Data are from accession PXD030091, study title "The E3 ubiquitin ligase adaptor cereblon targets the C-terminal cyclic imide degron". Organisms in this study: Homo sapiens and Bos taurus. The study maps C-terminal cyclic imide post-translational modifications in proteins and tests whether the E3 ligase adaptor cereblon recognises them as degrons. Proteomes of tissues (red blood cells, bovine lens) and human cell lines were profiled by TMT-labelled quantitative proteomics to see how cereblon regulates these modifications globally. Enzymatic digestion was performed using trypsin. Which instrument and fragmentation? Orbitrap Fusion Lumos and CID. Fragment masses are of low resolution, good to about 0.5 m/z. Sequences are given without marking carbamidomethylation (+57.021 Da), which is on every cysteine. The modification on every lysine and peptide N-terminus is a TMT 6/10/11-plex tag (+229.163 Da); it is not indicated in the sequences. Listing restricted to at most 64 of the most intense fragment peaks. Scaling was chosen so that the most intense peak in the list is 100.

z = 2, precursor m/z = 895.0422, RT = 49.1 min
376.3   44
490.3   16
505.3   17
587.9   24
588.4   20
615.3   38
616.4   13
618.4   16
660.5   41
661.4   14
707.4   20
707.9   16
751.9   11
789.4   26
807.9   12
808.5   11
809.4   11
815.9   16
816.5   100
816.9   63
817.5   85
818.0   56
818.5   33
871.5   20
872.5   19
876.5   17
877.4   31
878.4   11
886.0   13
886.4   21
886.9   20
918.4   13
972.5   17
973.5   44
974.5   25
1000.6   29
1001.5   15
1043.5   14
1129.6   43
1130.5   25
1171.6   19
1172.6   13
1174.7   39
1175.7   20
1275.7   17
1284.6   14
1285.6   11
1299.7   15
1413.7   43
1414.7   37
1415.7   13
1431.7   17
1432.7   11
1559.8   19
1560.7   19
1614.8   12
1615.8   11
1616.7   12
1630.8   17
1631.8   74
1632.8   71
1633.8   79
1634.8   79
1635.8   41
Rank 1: GQVKEEGINK - 0.99
Matched intensity: 23%
Cleavages seen: 7 of 9
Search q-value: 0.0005
Source protein: Poly [ADP-ribose] polymerase 1 (PARP1, P09874)
Position in protein: 509-518
Species: Homo sapiens
Neutral mass: 1788.070 Da
Marked peaks: 376.3 = y1 | 490.3 = y2 | 660.5 = y4 | 661.4 = y4+i | 751.9 = y9²⁺ | 789.4 = y5 | 871.5 = b4 | 886.0 = precursor-H2O²⁺ | 918.4 = y6 | 1000.6 = b5 | 1001.5 = b5+i | 1129.6 = b6 | 1130.5 = b6+i | 1275.7 = y7 | 1299.7 = b8 | 1413.7 = b9 | 1414.7 = b9+i